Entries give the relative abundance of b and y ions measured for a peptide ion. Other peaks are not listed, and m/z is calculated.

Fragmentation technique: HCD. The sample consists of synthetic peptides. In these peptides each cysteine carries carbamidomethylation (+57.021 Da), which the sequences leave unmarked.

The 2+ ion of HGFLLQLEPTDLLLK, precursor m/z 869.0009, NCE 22
147.113 10.85 = y1+
195.088 55.86 = b2+
260.197 33.54 = y2+
342.156 44.36 = b3+
373.281 9.53 = y3+
455.240 65.33 = b4+
486.365 49.19 = y4+
521.313 10.30 = y9++
568.324 86.33 = b5+
626.322 9.83 = b11++
682.864 26.17 = b12++
696.383 75.59 = b6+
739.406 64.16 = b13++
771.961 11.22 = y13++
795.948 21.52 = b14++
799.492 100.00 = y7+
800.471 58.25 = y14++
809.467 76.61 = b7+
928.535 82.57 = y8+
938.509 83.74 = b8+
1041.619 69.19 = y9+
1169.678 68.90 = y10+
1251.637 34.08 = b11+
1282.762 44.85 = y11+
1364.721 9.91 = b12+
1395.846 21.34 = y12+
1477.805 11.29 = b13+
1542.914 25.42 = y13+
1590.889 12.45 = b14+

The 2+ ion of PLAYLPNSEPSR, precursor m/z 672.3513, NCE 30
175.119 5.10 = y1+
211.144 32.35 = b2+
282.181 41.46 = b3+
359.204 8.54 = y3+
393.691 4.87 = y7++
445.245 31.25 = b4+
450.233 2.99 = y8++
488.246 1.62 = y4+
558.329 12.09 = b5+
575.278 1.90 = y5+
655.381 2.48 = b6+
689.321 3.13 = y6+
786.374 100.00 = y7+
899.458 20.69 = y8+
985.499 1.32 = b9+
1062.521 19.71 = y9+
1133.559 33.08 = y10+
1246.643 6.79 = y11+

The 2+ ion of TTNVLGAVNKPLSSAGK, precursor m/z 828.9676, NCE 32
147.113 7.52 = y1+
203.103 13.38 = b2+
204.134 15.53 = y2+
275.171 8.59 = y3+
317.146 58.50 = b3+
362.203 9.77 = y4+
416.214 63.48 = b4+
449.235 14.25 = y5+
529.298 9.47 = b5+
536.311 1.20 = y11++
562.320 2.49 = y6+
564.822 9.68 = y12++
586.320 4.69 = b6+
621.364 17.57 = y13++
657.357 8.98 = b7+
659.372 72.61 = y7+
670.898 9.73 = y14++
727.920 16.49 = y15++
756.425 4.89 = b8+
778.444 4.27 = y16++
787.467 14.58 = y8+
870.468 1.19 = b9+
901.510 28.10 = y9+
1000.579 27.69 = y10+
1071.616 18.10 = y11+
1095.616 2.51 = b11+
1128.637 100.00 = y12+
1241.721 65.87 = y13+
1340.790 6.23 = y14+
1453.801 1.30 = b15+
1454.833 4.14 = y15+

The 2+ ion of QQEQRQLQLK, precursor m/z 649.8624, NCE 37
147.113 100.00 = y1+
257.124 17.99 = b2+
260.197 78.37 = y2+
335.667 29.76 = b5++
386.167 10.49 = b3+
388.255 16.28 = y3+
399.696 14.48 = b6++
456.238 20.62 = b7++
457.283 8.12 = y7++
501.340 12.38 = y4+
520.268 7.37 = b8++
576.810 20.54 = b9++
585.833 18.55 = y9++
629.398 7.97 = y5+
670.327 31.52 = b5+
785.499 20.25 = y6+
798.385 24.00 = b6+
911.469 60.79 = b7+
913.558 29.20 = y7+
1039.528 56.45 = b8+
1042.600 61.87 = y8+
1152.612 18.77 = b9+
1170.659 19.93 = y9+